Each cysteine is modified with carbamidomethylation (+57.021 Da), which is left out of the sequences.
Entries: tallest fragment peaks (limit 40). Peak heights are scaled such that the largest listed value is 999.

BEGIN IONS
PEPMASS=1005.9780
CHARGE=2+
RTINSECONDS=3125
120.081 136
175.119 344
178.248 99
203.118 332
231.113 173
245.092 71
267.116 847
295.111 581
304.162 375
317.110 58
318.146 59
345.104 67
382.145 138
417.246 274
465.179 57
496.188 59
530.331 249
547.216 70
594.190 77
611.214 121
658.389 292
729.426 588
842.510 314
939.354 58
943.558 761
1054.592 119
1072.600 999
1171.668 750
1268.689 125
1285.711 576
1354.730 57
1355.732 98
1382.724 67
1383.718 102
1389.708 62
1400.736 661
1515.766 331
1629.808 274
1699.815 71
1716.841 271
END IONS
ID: M[Oxidation]FSNDN[Deamidated]NVETLAQLIER 50% / M[Oxidation]FSNDN[Deamidated]NVETLAQIIER 50%
Leucine and isoleucine cannot be told apart here.
Peaks accounted for (first sequence): 175.119 = y1, 304.162 = y2, 417.246 = y3, 530.331 = y4, 658.389 = y5, 729.426 = y6, 842.510 = y7, 943.558 = y8, 1072.600 = y9, 1171.668 = y10, 1285.711 = y11, 1400.736 = y12, 1515.766 = y13, 1629.808 = y14, 1716.841 = y15, 295.111 = b2, 382.145 = b3, 496.188 = b4, 611.214 = b5, 939.354 = b8, 1054.592 = y9-H2O, 1268.689 = y11-NH3, 1382.724 = y12-H2O, 1383.718 = y12-NH3, 1699.815 = y15-NH3, 231.113 = b2-CH4SO, 318.146 = b3-CH4SO, 547.216 = b5-CH4SO, 594.190 = b5-NH3, 267.116 = a2, 317.110 = int(SND), 345.104 = int(NDN[Deamidated]), 120.081 = imm. F

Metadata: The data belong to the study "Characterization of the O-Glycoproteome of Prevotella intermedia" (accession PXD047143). Derived from Prevotella intermedia ATCC 25611 = DSM 20706. Recorded for this sample: strain: ATCC 25611. Protease: trypsin. The data come from Orbitrap Fusion Lumos.